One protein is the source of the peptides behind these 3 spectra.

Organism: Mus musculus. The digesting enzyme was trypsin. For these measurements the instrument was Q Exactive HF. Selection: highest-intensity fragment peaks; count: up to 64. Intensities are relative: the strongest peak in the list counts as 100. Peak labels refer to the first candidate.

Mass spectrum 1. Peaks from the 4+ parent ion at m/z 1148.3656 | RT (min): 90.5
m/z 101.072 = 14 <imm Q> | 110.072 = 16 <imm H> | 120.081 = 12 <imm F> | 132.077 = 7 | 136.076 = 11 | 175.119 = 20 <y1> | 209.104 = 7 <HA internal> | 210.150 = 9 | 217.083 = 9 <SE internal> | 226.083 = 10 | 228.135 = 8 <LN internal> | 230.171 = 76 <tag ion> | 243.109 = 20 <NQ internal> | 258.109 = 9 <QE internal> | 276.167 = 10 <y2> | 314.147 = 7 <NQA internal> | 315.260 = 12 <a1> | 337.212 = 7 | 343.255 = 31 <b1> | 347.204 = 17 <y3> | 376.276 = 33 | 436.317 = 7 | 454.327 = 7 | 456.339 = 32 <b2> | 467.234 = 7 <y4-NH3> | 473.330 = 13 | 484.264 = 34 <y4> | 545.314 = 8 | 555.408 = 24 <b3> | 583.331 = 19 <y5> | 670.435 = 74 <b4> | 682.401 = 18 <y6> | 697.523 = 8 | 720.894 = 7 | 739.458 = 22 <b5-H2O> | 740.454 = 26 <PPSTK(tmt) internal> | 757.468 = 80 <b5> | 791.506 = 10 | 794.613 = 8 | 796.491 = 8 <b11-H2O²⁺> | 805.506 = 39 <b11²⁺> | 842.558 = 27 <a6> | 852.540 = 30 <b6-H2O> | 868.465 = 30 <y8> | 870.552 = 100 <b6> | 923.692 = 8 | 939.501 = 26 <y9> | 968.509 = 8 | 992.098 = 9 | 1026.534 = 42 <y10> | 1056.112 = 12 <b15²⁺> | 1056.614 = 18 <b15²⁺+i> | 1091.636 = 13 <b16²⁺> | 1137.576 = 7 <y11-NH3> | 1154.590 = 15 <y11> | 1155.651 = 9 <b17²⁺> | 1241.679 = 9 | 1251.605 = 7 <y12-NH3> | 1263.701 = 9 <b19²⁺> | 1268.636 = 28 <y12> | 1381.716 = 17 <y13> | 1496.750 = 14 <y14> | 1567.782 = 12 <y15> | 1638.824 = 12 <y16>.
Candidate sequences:
#1 (tmt)-LLVDSLPPSTK(tmt)PFQEAQSELNQAAADLNQSAGEVVHATR, probability 99%

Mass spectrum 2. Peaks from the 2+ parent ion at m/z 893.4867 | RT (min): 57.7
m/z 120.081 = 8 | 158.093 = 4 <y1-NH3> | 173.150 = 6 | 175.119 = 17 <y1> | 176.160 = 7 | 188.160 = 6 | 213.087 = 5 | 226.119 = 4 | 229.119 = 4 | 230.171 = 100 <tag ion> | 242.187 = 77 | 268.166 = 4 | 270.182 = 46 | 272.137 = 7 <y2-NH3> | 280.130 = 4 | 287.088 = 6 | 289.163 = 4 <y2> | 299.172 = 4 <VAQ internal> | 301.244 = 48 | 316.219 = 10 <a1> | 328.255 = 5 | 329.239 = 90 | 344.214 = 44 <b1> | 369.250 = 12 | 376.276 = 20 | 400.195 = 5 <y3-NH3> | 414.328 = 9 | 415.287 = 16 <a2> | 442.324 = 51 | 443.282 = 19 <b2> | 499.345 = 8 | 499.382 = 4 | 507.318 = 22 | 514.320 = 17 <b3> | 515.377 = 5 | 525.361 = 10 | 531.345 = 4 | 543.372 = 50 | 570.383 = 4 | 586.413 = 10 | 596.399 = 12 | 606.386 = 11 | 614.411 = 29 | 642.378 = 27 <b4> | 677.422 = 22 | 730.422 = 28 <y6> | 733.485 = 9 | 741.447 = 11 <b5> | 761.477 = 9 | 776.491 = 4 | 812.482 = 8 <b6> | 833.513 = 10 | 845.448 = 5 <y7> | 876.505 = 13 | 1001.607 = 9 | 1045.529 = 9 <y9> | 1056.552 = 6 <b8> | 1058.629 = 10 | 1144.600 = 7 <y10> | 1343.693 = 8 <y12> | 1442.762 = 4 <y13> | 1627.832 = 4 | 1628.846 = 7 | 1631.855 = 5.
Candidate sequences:
#1 (tmt)-NVAQVAEDTVLQNR, probability 99%

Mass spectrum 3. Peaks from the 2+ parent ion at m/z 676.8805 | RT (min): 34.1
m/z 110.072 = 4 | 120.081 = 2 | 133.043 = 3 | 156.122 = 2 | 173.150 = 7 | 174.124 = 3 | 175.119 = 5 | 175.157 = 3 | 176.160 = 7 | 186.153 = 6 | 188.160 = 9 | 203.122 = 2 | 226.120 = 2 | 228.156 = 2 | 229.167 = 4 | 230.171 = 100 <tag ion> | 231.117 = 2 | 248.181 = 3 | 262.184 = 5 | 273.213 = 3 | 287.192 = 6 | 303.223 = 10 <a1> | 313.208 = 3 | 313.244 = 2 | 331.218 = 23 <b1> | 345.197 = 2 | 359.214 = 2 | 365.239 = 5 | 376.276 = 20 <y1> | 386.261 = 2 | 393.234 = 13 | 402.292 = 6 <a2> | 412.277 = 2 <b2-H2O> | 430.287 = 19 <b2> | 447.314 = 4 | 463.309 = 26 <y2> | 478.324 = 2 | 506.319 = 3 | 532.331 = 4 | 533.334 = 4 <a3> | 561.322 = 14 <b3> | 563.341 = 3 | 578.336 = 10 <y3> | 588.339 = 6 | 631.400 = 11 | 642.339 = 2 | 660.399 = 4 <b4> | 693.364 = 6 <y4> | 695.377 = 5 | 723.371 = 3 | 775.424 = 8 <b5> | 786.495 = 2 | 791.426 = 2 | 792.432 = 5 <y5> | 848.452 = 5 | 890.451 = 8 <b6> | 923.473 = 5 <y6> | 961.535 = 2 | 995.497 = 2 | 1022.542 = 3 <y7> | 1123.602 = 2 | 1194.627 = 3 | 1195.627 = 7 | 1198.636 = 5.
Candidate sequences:
#1 (tmt)-TVMVDDSK(tmt), probability 99%

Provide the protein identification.
Talin-2 (Tln2, Q71LX4).